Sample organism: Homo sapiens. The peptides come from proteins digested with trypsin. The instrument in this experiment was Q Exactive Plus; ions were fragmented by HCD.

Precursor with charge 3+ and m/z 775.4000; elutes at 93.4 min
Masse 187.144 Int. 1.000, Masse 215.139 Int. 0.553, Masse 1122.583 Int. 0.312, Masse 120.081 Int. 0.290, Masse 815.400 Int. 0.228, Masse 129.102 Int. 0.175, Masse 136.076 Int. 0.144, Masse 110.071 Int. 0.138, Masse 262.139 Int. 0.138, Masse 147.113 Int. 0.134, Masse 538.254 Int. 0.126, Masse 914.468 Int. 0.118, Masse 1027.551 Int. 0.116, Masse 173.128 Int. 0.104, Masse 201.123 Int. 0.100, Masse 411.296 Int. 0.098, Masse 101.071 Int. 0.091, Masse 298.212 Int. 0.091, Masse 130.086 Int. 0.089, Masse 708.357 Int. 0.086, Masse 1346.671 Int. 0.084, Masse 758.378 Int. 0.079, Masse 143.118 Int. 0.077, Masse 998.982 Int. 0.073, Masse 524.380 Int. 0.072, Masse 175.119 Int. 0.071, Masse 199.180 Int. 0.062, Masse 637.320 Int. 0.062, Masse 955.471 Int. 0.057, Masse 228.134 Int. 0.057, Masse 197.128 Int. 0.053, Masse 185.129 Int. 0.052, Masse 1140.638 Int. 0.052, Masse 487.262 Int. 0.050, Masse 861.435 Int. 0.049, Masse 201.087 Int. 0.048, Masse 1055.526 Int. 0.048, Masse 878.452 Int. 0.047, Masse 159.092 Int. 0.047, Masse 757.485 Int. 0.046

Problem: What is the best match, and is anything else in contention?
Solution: TLISSTDFLSHPFGIAVFEDK - 99%

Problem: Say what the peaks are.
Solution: 147.11 is y1; 262.14 is y2; 538.25 is y4; 637.32 is y5; 708.36 is y6; 878.45 is y8; 1122.58 is y10; 1346.67 is y12; 861.44 is y15++; 955.47 is y17++; 998.98 is y18++; 1055.53 is y19++; 215.14 is b2; 129.10 is y1-H2O; 130.09 is y1-NH3; 197.13 is b2-H2O; 187.14 is a2; 173.13 is int. IS-CO; 185.13 is int. IA; 201.12 is int. IS; 110.07 is imm. H; 120.08 is imm. F

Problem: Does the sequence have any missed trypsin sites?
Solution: There are none.

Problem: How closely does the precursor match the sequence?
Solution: Calc. m/z 775.3985, error +2.0 ppm.